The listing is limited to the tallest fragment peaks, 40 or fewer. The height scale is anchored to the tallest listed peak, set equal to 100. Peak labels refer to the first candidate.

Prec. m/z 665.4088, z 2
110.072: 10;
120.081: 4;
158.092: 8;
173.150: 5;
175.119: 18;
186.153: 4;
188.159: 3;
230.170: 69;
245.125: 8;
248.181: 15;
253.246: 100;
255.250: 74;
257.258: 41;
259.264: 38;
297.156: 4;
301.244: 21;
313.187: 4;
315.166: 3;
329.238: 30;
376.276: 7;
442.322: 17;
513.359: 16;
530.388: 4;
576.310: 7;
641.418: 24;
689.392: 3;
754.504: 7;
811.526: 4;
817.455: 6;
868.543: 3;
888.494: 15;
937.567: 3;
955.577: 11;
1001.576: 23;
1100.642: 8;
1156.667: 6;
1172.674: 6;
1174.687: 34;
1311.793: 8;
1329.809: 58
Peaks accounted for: 158.092 y1-NH3, 175.119 y1, 230.170 tag ion, 245.125 y2-NH3, 301.244 a1, 313.187 int LAQ, 315.166 int LGGS, 329.238 b1, 442.322 b2, 513.359 b3, 576.310 y6, 641.418 b4, 689.392 y7, 754.504 b5, 811.526 b6, 817.455 y8, 868.543 b7, 888.494 y9, 937.567 b8-H2O, 955.577 b8, 1001.576 y10, 1329.809 p
Best match: (+229.16)-VLAQLGGSISR [near certain, 99%]
Molecular formula: C55[13C]4H105N16[15N]O17
Calculated monoisotopic mass: 1328.7979 Da
Matched intensity: 49%
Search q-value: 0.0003
Source protein: Signal recognition particle 54 kDa protein (KIW84_077017, A0A9D5A064)
Position in protein: 2-12
Neutral mass: 1328.803 Da
Order taken from the database: I9-S10

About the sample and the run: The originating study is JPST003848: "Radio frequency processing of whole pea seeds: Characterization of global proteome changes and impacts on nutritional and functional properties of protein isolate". The sample was prepared from Lathyrus oleraceus subsp. oleraceus. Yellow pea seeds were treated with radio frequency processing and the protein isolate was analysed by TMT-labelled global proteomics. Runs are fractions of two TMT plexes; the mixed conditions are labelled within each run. Experimental condition: material: seed protein isolate. Protease used: trypsin. Instrument for these spectra: Q Exactive.